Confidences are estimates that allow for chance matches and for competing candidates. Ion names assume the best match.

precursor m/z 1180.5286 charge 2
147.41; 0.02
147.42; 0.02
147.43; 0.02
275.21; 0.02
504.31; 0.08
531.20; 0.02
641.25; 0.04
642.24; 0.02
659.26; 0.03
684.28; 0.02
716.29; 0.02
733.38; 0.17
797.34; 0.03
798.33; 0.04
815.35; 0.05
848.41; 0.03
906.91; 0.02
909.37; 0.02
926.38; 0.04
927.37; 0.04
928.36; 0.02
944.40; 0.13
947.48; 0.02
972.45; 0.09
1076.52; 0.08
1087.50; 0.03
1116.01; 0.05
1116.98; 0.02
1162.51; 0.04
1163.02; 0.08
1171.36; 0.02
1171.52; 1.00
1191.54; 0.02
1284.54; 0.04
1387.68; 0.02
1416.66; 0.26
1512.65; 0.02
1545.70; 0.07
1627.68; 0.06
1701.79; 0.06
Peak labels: y_2 275.21, y_4 504.31, b_5 531.20, b_6-H2O 641.25, b_6-NH3 642.24, b_6 659.26, internal PQDEVD 684.28, b_7 716.29, y_7 733.38, b_8-H2O 797.34, b_8-NH3 798.33, b_8 815.35, y_8 848.41, y_17-NH3 2+ 906.91, b_9-H2O 926.38, b_9-NH3 927.37, b_9 944.40, y_9 947.48, y_18 2+ 972.45, y_10 1076.52, y_20 2+ 1087.50, y_21 2+ 1116.01, p-H2O 2+ 1171.52, y_11 1191.54, b_12 1284.54, y_13 1416.66, b_14 1512.65, y_14 1545.70, b_15 1627.68, y_16 1701.79
Plausible peptides:
* EGTENQGVEPQDEVDGGDTQKK (99%)
Modifications: none; Formula: C94H150N28O43; Calculated mass: 2359.0412 Da; Matched intensity: 90%; Bonds covered: 15 of 21; Measured neutral mass: 2359.043 Da

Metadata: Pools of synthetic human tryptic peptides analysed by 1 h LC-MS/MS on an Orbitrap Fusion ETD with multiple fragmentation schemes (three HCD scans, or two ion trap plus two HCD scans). Experimental condition: run type: standard. Precursors were fragmented using HCD. Source: synthetic peptides.